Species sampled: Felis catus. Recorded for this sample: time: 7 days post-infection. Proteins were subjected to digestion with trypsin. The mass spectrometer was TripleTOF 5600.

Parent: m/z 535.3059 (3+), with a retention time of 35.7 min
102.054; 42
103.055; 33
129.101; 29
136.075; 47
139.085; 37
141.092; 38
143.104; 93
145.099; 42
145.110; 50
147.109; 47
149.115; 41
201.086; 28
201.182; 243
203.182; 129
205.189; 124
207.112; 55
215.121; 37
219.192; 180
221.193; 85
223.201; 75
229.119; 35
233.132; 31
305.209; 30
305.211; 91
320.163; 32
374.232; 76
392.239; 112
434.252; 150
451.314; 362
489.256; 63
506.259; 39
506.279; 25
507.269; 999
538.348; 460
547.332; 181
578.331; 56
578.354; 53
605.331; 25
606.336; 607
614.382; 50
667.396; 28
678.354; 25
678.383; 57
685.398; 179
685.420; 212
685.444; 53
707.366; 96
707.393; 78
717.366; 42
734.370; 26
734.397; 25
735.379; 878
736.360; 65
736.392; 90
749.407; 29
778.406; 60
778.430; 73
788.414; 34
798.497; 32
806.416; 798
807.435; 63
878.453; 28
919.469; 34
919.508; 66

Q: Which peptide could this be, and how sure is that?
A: (+304.21)-SDVEAIFSK(+304.21) (0.99)

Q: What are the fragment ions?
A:
- b2, 507.269
- b4, 735.379
- b5, 806.416
- b3, 606.336
- y2, 538.348
- y1, 451.314
- y3, 685.420
- b1, 392.239
- intact tag, 305.211
- b6, 919.508
- b2-H2O, 489.256
- imm(E), 102.054
- b4-H2O, 717.366
- y4, 798.497
- internal-EA, 201.086

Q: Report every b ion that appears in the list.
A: b1, b2, b3, b4, b5 and b6.

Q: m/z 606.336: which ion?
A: m/z: 606.336 | Ion: b3 | Description: the first 3 residues (SDV), charge 1+

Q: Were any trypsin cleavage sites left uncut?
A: It has none.

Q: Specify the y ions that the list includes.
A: y1, y2, y3 and y4.